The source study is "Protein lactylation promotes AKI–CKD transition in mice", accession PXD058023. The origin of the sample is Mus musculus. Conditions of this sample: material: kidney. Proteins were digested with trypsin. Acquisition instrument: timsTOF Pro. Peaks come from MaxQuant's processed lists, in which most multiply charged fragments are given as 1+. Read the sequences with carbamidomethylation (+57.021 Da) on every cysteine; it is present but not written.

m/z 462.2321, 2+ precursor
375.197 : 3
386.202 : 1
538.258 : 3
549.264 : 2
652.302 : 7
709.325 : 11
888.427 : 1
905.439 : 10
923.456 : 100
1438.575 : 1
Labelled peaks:
375.197 → y3
386.202 → b3
538.258 → y4
549.264 → b4
652.302 → y5
709.325 → y6
923.456 → parent
Interpretation: K[+86.0368]GNYAER
Match confidence: 90%
Modified residues: hydroxyisobutyrylation on K1
Theoretical neutral mass: 922.4508 Da
Mass error: -1.3 ppm
Explained intensity: 91%
Cleavages seen: 4 of 6
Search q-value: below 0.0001